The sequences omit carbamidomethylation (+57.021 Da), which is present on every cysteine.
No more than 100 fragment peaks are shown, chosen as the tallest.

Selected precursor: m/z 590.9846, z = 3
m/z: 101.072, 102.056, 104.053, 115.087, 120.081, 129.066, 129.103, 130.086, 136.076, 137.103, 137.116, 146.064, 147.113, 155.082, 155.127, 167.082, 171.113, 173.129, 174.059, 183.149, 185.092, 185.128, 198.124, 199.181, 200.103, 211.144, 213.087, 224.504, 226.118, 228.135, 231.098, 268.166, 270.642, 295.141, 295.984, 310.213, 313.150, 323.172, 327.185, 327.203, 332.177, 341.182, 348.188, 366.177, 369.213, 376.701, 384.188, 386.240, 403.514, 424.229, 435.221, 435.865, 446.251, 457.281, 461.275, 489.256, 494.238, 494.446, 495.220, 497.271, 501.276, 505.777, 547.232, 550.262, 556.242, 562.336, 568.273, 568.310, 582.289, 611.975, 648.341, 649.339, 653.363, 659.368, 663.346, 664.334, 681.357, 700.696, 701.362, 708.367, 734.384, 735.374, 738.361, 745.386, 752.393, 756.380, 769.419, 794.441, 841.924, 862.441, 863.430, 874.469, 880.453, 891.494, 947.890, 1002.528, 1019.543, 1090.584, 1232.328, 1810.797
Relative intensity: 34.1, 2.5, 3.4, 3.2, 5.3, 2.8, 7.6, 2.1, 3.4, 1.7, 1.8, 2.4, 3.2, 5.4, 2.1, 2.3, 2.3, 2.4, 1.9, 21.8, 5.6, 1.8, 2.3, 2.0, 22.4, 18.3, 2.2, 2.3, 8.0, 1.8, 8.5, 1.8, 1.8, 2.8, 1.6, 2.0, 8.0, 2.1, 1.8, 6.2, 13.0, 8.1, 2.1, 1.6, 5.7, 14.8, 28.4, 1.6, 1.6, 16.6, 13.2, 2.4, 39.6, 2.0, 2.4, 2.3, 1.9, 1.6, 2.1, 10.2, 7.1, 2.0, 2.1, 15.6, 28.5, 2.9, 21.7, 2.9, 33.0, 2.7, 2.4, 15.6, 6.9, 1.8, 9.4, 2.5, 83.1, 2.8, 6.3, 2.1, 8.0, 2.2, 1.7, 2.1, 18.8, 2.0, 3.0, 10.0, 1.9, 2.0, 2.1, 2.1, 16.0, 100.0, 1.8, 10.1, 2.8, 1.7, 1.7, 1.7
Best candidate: PSQAPSLAQPLVFSNSK
Chance of being right: 99%
Other contenders: none
Modified residues: none | Chemical formula: C79H127N21O25 | Precursor error: +0.4 ppm | Explained intensity: 76% | Bonds covered: 13 of 16 | Neutral mass: 1769.932 Da | Order not fixed by the main ion series: P1-S2, P5-S6, N15-S16
Fragment matches:
m/z 101.072: imm. Q
m/z 120.081: imm. F
m/z 129.103: y1-H2O
m/z 130.086: y1-NH3
m/z 147.113: y1
m/z 167.082: b2-H2O
m/z 183.149: PL-CO internal
m/z 185.092: b2
m/z 185.128: LA internal
m/z 198.124: QP-CO internal
m/z 200.103: QA internal
m/z 211.144: PL internal
m/z 226.118: QP internal
m/z 295.141: b3-H2O
m/z 310.213: PLV internal
m/z 313.150: b3
m/z 332.177: y6-H2O++
m/z 341.182: y6++
m/z 348.188: y3
m/z 366.177: b4-H2O
m/z 369.213: APSL internal
m/z 384.188: b4
m/z 435.221: y4
m/z 446.251: y8++
m/z 457.281: PLVF internal
m/z 497.271: PSLAQ internal
m/z 501.276: y9-H2O++
m/z 550.262: b6-H2O
m/z 568.273: b6
m/z 582.289: y5
m/z 653.363: a7
m/z 663.346: b7-H2O
m/z 664.334: b7-NH3
m/z 681.357: b7
m/z 734.384: b8-H2O
m/z 735.374: b8-NH3
m/z 752.393: b8
m/z 794.441: y7
m/z 862.441: b9-H2O
m/z 863.430: b9-NH3
m/z 874.469: y8-NH3
m/z 880.453: b9
m/z 891.494: y8
m/z 1002.528: y9-NH3
m/z 1019.543: y9
m/z 1090.584: b11

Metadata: The biological material was derived from Homo sapiens. The sample: material: cells; strain: 143B.TK- and its rho0 derivative (mixed); method: SILAC labelling, Q Exactive; silac mix: rho0 cells versus parental 143B.TK- cells. MS2 fragmentation method: HCD.